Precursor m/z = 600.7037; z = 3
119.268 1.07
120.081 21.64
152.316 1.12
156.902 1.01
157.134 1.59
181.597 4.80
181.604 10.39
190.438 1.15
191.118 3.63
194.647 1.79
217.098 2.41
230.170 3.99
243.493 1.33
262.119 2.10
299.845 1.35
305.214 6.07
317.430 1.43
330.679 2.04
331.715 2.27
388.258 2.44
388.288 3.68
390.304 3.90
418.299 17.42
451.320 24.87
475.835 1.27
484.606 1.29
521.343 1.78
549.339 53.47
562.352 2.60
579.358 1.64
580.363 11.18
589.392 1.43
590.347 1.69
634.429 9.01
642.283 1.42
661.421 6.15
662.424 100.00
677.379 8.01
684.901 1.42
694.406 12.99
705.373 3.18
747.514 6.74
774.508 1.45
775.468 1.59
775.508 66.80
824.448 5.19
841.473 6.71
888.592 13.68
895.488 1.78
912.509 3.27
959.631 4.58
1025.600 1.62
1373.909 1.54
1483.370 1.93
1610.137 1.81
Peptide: [TMTpro]-LMLILAFNEK[TMTpro] (high)
Modifications: a TMTpro tag on the N-terminus and a TMTpro tag on K10
Monoisotopic mass: 1799.0876 Da
Share of listed intensity explained: 84%
Bond coverage: 9 of 9
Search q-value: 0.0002
Organism: Mus musculus
Neutral mass: 1799.089 Da
Stretches of unproven order: none
Interpreted peaks: b3 (662.424) | b4 (775.508) | b2 (549.339) | y1 (451.320) | imm. F (120.081) | b1 (418.299) | b5 (888.592) | y3 (694.406) | y2 (580.363) | a3 (634.429) | y3-NH3 (677.379) | a4 (747.514) | y4 (841.473) | intact tag (305.214) | y4-NH3 (824.448) | b6 (959.631) | a1 (390.304) | y5 (912.509) | y2-H2O (562.352) | int. FN (262.119) | y5-NH3 (895.488) | a2 (521.343) | y6 (1025.600)

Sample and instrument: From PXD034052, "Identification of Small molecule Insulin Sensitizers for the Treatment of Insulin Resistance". Organism of origin: Mus musculus. Experimental condition: multiplex: pooled TMTpro-16plex channels of mixed experimental conditions. Proteolysis was carried out with trypsin. Mass spectrometer Orbitrap Eclipse, fragmentation HCD.